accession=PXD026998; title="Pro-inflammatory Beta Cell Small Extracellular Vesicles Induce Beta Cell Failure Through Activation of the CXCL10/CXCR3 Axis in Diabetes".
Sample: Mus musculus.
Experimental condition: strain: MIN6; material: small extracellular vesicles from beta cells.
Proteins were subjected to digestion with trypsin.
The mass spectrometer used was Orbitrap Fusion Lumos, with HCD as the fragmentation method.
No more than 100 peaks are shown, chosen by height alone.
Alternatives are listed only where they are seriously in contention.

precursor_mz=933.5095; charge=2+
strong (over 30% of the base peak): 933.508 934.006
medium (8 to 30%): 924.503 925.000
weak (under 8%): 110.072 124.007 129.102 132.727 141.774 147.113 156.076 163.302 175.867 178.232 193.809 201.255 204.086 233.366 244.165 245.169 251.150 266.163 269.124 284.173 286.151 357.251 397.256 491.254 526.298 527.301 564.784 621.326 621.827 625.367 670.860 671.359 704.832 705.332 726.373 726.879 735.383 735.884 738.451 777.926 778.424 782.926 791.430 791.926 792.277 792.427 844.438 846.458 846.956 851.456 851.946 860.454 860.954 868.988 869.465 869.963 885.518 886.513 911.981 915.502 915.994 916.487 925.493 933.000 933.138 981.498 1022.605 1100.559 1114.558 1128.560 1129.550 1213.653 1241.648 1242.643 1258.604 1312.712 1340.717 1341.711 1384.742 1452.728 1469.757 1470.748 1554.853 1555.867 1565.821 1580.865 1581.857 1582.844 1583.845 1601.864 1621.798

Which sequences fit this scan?
1. ERPVFTNHFLVELHK, firm

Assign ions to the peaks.
147.113  y1
284.173  y2
397.256  y3
526.298  y4
625.367  y5
738.451  y6
885.518  y7
1384.742  y11
1580.865  y13
868.988  y14^2+
286.151  b2
844.438  b7
981.498  b8
491.254  b8^2+
1128.560  b9
564.784  b9^2+
1241.648  b10
621.326  b10^2+
1340.717  b11
670.860  b11^2+
1469.757  b12
735.383  b12^2+
1582.844  b13
791.926  b13^2+
860.454  b14^2+
129.102  y1-18
266.163  y2-18
269.124  b2-17
1452.728  b12-17
726.373  b12-18^2+
1565.821  b13-17
782.926  b13-18^2+
851.456  b14-18^2+
851.946  b14-17^2+
1100.559  a9
1213.653  a10
1312.712  a11
1554.853  a13
924.503  precursor-18^2+
933.508  precursor^2+
251.150  int LH
110.072  H immonium
527.301  y4 isotope
621.827  b10^2+ isotope
671.359  b11^2+ isotope
726.879  b12-18^2+ isotope
735.884  b12^2+ isotope
792.427  b13^2+ isotope
860.954  b14^2+ isotope
925.000  precursor-18^2+ isotope
934.006  precursor^2+ isotope
1242.643  b10 isotope
1341.711  b11 isotope
1470.748  b12 isotope
1555.867  a13 isotope
1581.857  y13 isotope
1583.845  b13 isotope

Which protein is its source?
Neuroendocrine convertase 2 (Pcsk2, P21661), residues 25 to 39.